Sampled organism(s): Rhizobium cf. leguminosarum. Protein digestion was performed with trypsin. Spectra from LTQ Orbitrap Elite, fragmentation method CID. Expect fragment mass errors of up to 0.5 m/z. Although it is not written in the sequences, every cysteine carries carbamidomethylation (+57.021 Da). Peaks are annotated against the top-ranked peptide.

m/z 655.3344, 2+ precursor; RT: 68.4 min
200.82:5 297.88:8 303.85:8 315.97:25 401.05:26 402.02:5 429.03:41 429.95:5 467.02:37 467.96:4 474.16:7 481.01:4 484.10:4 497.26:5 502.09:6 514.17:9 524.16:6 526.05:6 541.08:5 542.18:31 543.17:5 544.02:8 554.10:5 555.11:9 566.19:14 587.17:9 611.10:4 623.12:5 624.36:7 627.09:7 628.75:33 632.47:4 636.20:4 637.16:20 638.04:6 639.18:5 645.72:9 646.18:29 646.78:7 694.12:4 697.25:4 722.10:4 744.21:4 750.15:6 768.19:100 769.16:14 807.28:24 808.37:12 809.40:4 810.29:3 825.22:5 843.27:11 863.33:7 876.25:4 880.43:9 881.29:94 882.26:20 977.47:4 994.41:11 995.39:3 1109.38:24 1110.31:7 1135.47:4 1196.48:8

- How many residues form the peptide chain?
  Residue count: 11.

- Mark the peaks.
  303.85 y2, 467.02 y3, 566.19 y4, 768.19 y6, 881.29 y7, 994.41 y8, 1109.38 y9, 555.11 y9(2+), 1196.48 y10, 315.97 b3, 429.03 b4, 542.18 b5, 744.21 b7, 843.27 b8, 1135.47 b10, 636.20 y5-NH3, 750.15 y6-H2O, 863.33 y7-H2O, 524.16 b5-H2O, 825.22 b8-H2O, 401.05 a4, 514.17 a5, 646.18 precursor-H2O(2+), 429.95 b4+i, 467.96 y3+i, 543.17 b5+i, 769.16 y6+i, 882.26 y7+i, 995.39 y8+i, 1110.31 y9+i

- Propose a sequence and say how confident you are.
  ISDILDSVYER 0.99

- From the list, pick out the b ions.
  b3, b4, b5, b7, b8 and b10.

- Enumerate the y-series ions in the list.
  y2, y3, y4, y6, y7, y8, y9 and y10.

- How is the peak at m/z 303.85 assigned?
  The signal at m/z 303.85 corresponds to y2, namely the last 2 residues (ER), charge 1+.

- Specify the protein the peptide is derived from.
  UvrABC system protein B (uvrB, A0A7Z0E5M3, Rhizobium leguminosarum), residues 773 to 783 (not unique: other genes encoding it, 1).